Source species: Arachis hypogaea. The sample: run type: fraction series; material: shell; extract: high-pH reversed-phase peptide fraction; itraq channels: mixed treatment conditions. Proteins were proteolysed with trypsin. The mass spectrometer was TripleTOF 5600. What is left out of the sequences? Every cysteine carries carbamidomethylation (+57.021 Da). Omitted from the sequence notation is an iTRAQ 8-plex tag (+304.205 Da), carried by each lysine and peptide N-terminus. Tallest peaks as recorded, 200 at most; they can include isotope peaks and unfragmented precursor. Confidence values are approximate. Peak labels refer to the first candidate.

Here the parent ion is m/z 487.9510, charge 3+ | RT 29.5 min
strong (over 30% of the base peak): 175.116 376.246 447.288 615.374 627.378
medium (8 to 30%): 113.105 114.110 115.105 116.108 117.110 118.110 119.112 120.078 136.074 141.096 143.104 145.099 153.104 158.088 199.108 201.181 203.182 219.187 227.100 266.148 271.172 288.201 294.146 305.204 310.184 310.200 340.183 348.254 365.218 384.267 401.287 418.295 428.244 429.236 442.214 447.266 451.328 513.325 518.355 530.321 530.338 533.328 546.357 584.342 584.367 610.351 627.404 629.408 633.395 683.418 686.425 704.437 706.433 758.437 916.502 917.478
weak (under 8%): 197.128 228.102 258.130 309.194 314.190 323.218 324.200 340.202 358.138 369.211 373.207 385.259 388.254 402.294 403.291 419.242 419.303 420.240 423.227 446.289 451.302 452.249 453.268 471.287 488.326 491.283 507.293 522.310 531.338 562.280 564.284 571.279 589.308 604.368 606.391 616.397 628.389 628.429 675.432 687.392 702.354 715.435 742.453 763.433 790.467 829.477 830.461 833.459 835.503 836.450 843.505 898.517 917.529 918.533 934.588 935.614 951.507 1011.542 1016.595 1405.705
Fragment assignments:
m/z 175.116: y1 +R
m/z 288.201: y2 +L
m/z 401.287: y3 +L
m/z 530.338: y4 +E
m/z 627.378: y5 +P
m/z 314.190: y5²⁺
m/z 758.437: y6 +M
m/z 829.477: y7 +A
m/z 916.502: y8 +S
m/z 376.246: b1 +A
m/z 447.288: b2 +A
m/z 546.357: b3 +V
m/z 633.395: b4 +S
m/z 704.437: b5 +A
m/z 271.172: y2-NH3
m/z 384.267: y3-NH3
m/z 610.351: y5-NH3
m/z 615.374: b4-H2O
m/z 686.425: b5-H2O
m/z 348.254: a1
m/z 518.355: a3
m/z 453.268: PELL internal
m/z 113.105: tag reporter
m/z 114.110: tag reporter
m/z 115.105: tag reporter
m/z 116.108: tag reporter
m/z 117.110: tag reporter
m/z 118.110: tag reporter
m/z 119.112: tag reporter
m/z 402.294: y3 isotope
m/z 531.338: y4 isotope
Ranking:
* AAVSAMPELLR | high, 99%
Modified residues: only the fixed ones
Chemical formula: C57[13C]7H112N17[15N]O18S
Monoisotopic mass: 1460.8328 Da
Mass error: -1.1 ppm
Bond coverage: 10 of 10
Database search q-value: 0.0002